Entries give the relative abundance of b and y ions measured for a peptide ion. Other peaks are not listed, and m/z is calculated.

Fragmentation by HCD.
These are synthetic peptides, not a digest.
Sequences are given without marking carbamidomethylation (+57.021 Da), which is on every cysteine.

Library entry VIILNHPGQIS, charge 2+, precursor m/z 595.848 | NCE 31
106.050 6 y1
110.071 7 imm. H
213.160 100 b2
219.134 11 y2
326.244 23 b3
439.328 2 b4
486.785 4 b9^2
489.772 3 y9^2
501.267 43 y5
553.371 1 b5
638.326 12 y6
690.430 6 b6
752.369 27 y7
844.504 1 b8
865.453 47 y8
972.562 22 b9
978.537 94 y9
1085.647 1 b10
1091.621 6 y10

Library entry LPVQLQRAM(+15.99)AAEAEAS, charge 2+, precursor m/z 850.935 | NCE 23
106.050 1 y1
177.087 4 y2
211.144 5 b2
306.130 4 y3
310.213 4 b3
377.167 6 y4
438.271 6 b4
506.209 6 y5
527.297 2 b9^2
551.355 5 b5
562.816 3 b10^2
577.246 3 y6
598.334 8 b11^2
648.284 3 y7
662.856 33 b12^2
679.414 4 b6
698.374 33 b13^2
745.867 1 y14^2
762.896 100 b14^2
794.393 7 y15^2
795.319 2 y8
798.414 71 b15^2
835.515 4 b7
866.356 1 y9
906.552 4 b8
1022.457 3 y10
1053.587 7 b9
1124.625 5 b10
1150.516 4 y11
1195.662 7 b11
1263.600 3 y12
1324.704 6 b12
1391.658 2 y13
1395.741 4 b13
1490.727 1 y14

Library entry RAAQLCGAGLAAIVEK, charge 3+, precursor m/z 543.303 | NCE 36
147.113 13 y1
214.124 7 b4^2
270.666 6 b5^2
276.155 17 y2
299.183 12 b3
350.682 2 b6^2
375.224 32 y3
379.192 5 b7^2
414.711 1 b8^2
427.241 100 b4
443.222 4 b9^2
488.308 17 y4
540.325 55 b5
559.345 25 y5
630.382 51 y6
700.356 12 b6
743.466 10 y7
757.377 50 b7
800.488 32 y8
828.414 8 b8
871.525 7 y9
885.436 48 b9
928.546 22 y10
998.520 1 b10
1088.577 5 y11
1140.594 1 b12

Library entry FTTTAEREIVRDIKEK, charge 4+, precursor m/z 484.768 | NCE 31
147.113 13 y1
249.123 10 b2
276.155 3 y2
495.951 3 y12^3
500.811 3 y8^2
517.334 2 y4
529.634 10 y13^3
563.316 100 y14^3
596.999 70 y15^3
643.383 1 y10^2
707.904 1 y11^2
743.423 1 y12^2
793.947 3 y13^2
830.954 4 b14^2

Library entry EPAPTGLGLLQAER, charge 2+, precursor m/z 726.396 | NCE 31
175.119 12 y1
227.103 6 b2
298.140 4 b3
304.162 6 y2
375.199 15 y3
503.257 20 y4
577.830 65 y11^2
613.349 14 y12^2
616.341 27 y5
661.875 5 y13^2
729.425 14 y6
786.447 100 y7
899.531 21 y8
956.552 53 y9
1057.600 22 y10
1154.653 48 y11
1225.690 17 y12

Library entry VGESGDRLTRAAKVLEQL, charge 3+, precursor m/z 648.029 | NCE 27
132.102 17 y1
157.097 9 b2
260.160 24 y2
286.140 3 b3
373.172 4 b4
389.203 4 y3
502.287 1 y4
536.281 7 b10^2
545.220 7 b6
571.799 2 b11^2
607.318 4 b12^2
671.365 15 b13^2
699.433 16 y12^2
720.900 25 b14^2
777.442 52 b15^2
800.488 6 y7
828.973 10 y15^2
841.963 100 b16^2
893.495 3 y16^2
905.992 14 b17^2
922.005 9 y17^2

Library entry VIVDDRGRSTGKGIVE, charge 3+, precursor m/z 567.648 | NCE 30
148.060 44 y1
213.160 22 b2
247.129 38 y2
312.228 3 b3
427.255 1 b4
456.257 5 b8^2
542.282 4 b5
580.331 20 y11^2
637.844 17 y12^2
642.855 20 b12^2
671.365 66 b13^2
695.358 6 y13^2
727.907 100 b14^2
744.892 31 y14^2
777.442 33 b15^2
790.430 2 y8
801.434 11 y15^2

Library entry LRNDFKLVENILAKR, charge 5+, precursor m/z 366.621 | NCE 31
175.119 46 y1
187.629 6 y3^2
244.171 13 y4^2
250.135 3 b4^2
270.192 11 b2
300.713 8 y5^2
303.214 20 y2
314.863 2 y8^3
357.735 8 y6^2
374.251 100 y3
384.235 13 b3
387.716 8 b6^2
422.256 15 y7^2
444.259 25 b7^2
471.790 9 y8^2
487.335 87 y4
493.793 9 b8^2
499.262 29 b4
528.332 4 y9^2
558.314 2 b9^2
600.419 12 y5
615.336 3 b10^2
646.331 20 b5
774.426 14 b6
843.505 6 y7
887.510 2 b7